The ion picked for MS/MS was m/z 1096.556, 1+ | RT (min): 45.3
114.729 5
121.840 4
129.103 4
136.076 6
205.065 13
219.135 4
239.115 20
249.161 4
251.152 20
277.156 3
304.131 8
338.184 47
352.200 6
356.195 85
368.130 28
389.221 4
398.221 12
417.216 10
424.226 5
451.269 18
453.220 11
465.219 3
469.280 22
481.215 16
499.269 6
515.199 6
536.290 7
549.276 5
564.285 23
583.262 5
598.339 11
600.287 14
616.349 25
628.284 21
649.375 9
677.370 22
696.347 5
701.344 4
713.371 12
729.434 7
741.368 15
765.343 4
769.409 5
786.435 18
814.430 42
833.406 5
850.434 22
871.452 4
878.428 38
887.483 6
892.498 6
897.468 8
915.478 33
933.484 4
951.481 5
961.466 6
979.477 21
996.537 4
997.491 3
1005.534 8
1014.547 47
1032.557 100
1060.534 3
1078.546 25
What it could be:
1. GM(ox)YIFLHTV: very strong
Chemical formula: C52H77N11O13S
Theoretical neutral mass: 1095.5423 Da
From protein: ORM1-like protein 3 (ORMDL3, Q8N138)
Observed mass: 1095.549 Da
Explained peaks: 136.076: immonium Y | 205.065: b2 | 219.135: y2 | 304.131: b3-CH4SO | 338.184: y3-H2O | 352.200: LHT internal | 356.195: y3 | 368.130: b3 | 398.221: FLH internal | 417.216: b4-CH4SO | 424.226: YIF internal | 451.269: y4-H2O | 453.220: a4 | 469.280: y4 | 481.215: b4 | 499.269: FLHT internal | 564.285: b5-CH4SO | 598.339: y5-H2O | 600.287: a5 | 616.349: y5 | 628.284: b5 | 677.370: b6-CH4SO | 713.371: a6 | 729.434: y6 | 741.368: b6 | 814.430: b7-CH4SO | 850.434: a7 | 878.428: b7 | 892.498: y7 | 915.478: b8-CH4SO | 951.481: a8 | 961.466: b8-H2O | 979.477: b8 | 1032.557: parent-CH4SO | 1078.546: parent-H2O

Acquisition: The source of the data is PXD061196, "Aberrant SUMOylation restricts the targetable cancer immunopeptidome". Origin (species): Homo sapiens. Sample details: strain: Karpas-1106P; material: cells (cell line); health: primary mediastinal large B-cell lymphoma; extract: HLA class-I bound peptides (W6/32 immunopurification). No protease was used to prepare these peptides. Instrument and fragmentation method: Q Exactive, HCD.